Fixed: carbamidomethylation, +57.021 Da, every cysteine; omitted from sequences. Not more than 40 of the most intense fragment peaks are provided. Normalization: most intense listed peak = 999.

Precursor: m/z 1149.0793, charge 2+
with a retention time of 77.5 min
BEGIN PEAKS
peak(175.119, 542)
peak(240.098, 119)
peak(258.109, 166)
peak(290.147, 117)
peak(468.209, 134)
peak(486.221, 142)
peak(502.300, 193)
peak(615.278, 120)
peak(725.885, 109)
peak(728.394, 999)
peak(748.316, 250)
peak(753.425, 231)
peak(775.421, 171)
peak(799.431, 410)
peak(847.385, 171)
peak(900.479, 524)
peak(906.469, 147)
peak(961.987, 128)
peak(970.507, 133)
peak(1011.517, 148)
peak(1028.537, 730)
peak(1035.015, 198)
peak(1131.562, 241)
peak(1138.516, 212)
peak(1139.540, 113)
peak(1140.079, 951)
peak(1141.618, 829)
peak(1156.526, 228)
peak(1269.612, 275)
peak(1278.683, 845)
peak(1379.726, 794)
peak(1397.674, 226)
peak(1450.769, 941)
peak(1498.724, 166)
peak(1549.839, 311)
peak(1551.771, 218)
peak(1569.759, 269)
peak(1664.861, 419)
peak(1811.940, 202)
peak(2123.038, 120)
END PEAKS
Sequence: EVEQFDVATHLQTAPELVDR, probability 99%
Modifications: none | Calculated monoisotopic mass: 2296.1335 Da | Precursor error: +4.6 ppm | Cleavages seen: 16 of 19 | Taxon: Homo sapiens | Measured neutral mass: 2296.144 Da | Residues whose order the peaks leave open: E1-V2, P15-E16, L17-V18
Assigned peaks:
y6	728.394
prec-18(2+)	1140.079
y13	1450.769
y11	1278.683
y10	1141.618
y12	1379.726
y9	1028.537
y1	175.119
y8	900.479
y15	1664.861
y7	799.431
y14	1549.839
b11	1269.612
b14	1569.759
b6	748.316
b10	1156.526
b12	1397.674
b10-18	1138.516
y16	1811.940
y18(2+)	1035.015
y4	502.300
b7	847.385
y14(2+)	775.421
internal EQ	258.109
b13	1498.724
y9-17	1011.517
y16(2+)	906.469
b4	486.221
b4-18	468.209
y17(2+)	970.507
y17-17(2+)	961.987
b5-18	615.278
b19	2123.038
internal EQ-18	240.098
y2	290.147
y13(2+)	725.885

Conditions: The material is from Homo sapiens. The protein sample was treated with trypsin for digestion. MS2 spectra: HCD, acquired on Q Exactive HF.